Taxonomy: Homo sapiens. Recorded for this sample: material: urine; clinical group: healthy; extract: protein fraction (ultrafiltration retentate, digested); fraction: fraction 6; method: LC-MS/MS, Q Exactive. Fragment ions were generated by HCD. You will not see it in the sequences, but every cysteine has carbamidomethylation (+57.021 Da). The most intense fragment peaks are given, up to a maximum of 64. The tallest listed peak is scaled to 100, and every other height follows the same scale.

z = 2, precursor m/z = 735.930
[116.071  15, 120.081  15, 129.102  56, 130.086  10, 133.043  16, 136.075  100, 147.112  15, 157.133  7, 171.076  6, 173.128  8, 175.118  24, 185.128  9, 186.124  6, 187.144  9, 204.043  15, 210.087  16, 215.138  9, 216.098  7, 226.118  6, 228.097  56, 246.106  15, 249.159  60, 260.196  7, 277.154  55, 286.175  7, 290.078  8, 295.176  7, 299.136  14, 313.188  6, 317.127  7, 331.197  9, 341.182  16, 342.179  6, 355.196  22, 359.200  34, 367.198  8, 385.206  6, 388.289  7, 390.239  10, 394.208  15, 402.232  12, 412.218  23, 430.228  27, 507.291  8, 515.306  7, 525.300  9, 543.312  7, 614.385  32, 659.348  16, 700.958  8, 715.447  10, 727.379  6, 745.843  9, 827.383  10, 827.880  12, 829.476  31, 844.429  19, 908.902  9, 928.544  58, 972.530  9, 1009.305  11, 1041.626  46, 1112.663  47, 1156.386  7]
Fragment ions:
  147.112 y1
  260.196 y2
  388.289 y3
  614.385 y5
  829.476 y7
  928.544 y8
  1041.626 y9
  1112.663 y10
  246.106 b3
  430.228 b5
  543.312 b6
  129.102 y1-H2O
  130.086 y1-NH3
  228.097 b3-H2O
  341.182 b4-H2O
  412.218 b5-H2O
  525.300 b6-H2O
  402.232 a5
  286.175 int. TLA
  355.196 int. PEK
Candidate sequences:
  GSTLAIVNTPEKLK - 0.99
Mods: none; Molecular formula: C65H115N17O21; Monoisotopic mass: 1469.8453 Da; Explained intensity: 43%; Bond coverage: 9 of 13; Protein match: C-type lectin domain family 5 member A (CLEC5A, Q9NY25); Location: 103-116; Organism: Homo sapiens; Measured neutral mass: 1469.845 Da; Stretches of unproven order: G1-T3, N8-T9, P10-E11